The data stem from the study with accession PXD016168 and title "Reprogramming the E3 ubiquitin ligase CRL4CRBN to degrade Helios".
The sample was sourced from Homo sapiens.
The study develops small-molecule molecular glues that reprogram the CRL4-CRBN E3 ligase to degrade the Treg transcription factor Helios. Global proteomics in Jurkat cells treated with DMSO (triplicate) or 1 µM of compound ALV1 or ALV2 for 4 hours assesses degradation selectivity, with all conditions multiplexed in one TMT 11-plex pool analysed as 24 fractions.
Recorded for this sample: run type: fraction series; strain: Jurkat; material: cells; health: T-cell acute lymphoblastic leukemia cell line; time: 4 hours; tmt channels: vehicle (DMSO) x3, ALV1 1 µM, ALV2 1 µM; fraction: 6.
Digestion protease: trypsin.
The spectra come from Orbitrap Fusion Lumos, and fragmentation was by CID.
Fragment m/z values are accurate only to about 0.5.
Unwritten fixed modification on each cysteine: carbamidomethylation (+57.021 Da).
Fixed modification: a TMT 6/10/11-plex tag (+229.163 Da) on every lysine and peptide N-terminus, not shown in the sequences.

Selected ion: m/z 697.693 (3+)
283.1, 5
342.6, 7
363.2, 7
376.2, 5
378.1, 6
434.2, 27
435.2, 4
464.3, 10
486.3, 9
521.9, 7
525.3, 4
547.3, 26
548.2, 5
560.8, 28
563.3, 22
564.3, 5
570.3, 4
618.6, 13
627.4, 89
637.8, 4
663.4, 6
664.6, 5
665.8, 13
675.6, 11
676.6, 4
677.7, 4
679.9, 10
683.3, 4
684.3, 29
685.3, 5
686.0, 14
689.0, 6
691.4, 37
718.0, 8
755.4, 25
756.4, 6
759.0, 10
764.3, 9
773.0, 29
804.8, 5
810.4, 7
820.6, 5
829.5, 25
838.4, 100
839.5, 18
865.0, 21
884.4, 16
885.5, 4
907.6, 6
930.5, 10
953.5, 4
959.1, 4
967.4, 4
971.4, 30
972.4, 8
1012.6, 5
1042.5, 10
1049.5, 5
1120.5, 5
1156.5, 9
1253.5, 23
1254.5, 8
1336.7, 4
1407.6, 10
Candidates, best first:
* SFVQFPNASEAHLAMGR (very high)
Explained intensity: 80% | Bonds covered: 15 of 16 | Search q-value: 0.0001 | Protein: Double-stranded RNA-specific editase 1 (ADARB1, P78563) | Organism: Homo sapiens | Observed mass: 2090.057 Da | Stretches of unproven order: S1-F2
Ion assignments:
283.1, 5 [?]
342.6, 7 [?]
363.2, 7 [y3]
376.2, 5 [?]
378.1, 6 [y7++]
434.2, 27 [y4]
435.2, 4 [y4 isotope]
464.3, 10 [b2]
486.3, 9 [y9++]
521.9, 7 [y10++]
525.3, 4 [?]
547.3, 26 [y5]
548.2, 5 [y5 isotope]
560.8, 28 [b8++]
563.3, 22 [b3]
564.3, 5 [b3 isotope]
570.3, 4 [?]
618.6, 13 [?]
627.4, 89 [y12++]
637.8, 4 [?]
663.4, 6 [a4]
664.6, 5 [?]
665.8, 13 [?]
675.6, 11 [?]
676.6, 4 [?]
677.7, 4 [?]
679.9, 10 [?]
683.3, 4 [?]
684.3, 29 [y6]
685.3, 5 [y6 isotope]
686.0, 14 [?]
689.0, 6 [?]
691.4, 37 [b4]
718.0, 8 [?]
755.4, 25 [y7]
756.4, 6 [y7 isotope]
759.0, 10 [?]
764.3, 9 [?]
773.0, 29 [b12++]
804.8, 5 [?]
810.4, 7 [?]
820.6, 5 [?]
829.5, 25 [b13++]
838.4, 100 [b5]
839.5, 18 [b5 isotope]
865.0, 21 [b14++]
884.4, 16 [y8]
885.5, 4 [y8 isotope]
907.6, 6 [?]
930.5, 10 [b15++]
953.5, 4 [y9-H2O]
959.1, 4 [b16++]
967.4, 4 [?]
971.4, 30 [y9]
972.4, 8 [y9 isotope]
1012.6, 5 [?]
1042.5, 10 [y10]
1049.5, 5 [b7]
1120.5, 5 [b8]
1156.5, 9 [y11]
1253.5, 23 [y12]
1254.5, 8 [y12 isotope]
1336.7, 4 [b10]
1407.6, 10 [b11]